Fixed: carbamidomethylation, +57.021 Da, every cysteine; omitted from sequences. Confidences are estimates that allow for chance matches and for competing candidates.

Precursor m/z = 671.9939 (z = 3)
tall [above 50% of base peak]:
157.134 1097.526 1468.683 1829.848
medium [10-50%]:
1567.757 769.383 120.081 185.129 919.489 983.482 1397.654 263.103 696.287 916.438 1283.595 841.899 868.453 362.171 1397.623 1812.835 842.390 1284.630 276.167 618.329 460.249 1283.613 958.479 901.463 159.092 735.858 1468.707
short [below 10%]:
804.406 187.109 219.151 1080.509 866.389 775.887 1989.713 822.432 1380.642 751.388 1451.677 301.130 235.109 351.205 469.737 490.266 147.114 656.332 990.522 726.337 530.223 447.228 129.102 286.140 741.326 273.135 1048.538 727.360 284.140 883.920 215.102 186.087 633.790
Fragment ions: y1+ 147.114; y6+ 769.383; y7+ 868.453; y8+ 983.482; y9+ 1097.526; y10+ 1283.595; y11+ 1397.654; y12+ 1468.683; y13+ 1567.757; y14++ 841.899; y15+ 1829.848; b2+ 185.129; b4+ 447.228; y1-H2O+ 129.102; y9-NH3+ 1080.509; y10-NH3++ 633.790; y12-NH3++ 726.337; y15-NH3+ 1812.835; a2+ 157.134; int(AN) 186.087; int(VS) 187.109; int(DV) 215.102; int(FD-CO) 235.109; int(FD) 263.103; int(NW-CO) 273.135; int(DVA) 286.140; int(NW) 301.130; int(FDV) 362.171; immonium F 120.081; immonium W 159.092
Call: AIFDVANWNDVSSRYEK - near certain, 99%
Mods: none
Calculated monoisotopic mass: 2012.9592 Da
Precursor mass error: +0.3 ppm
Intensity explained: 67%
Protein's organism: Trichoplusia ni
Observed mass: 2012.960 Da
Residues whose order the peaks leave open: A1-I2, S12-E16

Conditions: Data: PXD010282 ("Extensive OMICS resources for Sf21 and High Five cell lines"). Organisms in this study: Spodoptera frugiperda and Trichoplusia ni. Sample details: strain: High Five; material: cells; extract: tryptic peptides, high pH reversed-phase prefractionated; method: MaxQuant Andromeda peak list, HCD FTMS. The proteins underwent trypsin digestion. The software merged each recognised isotope cluster into one peak at charge 1.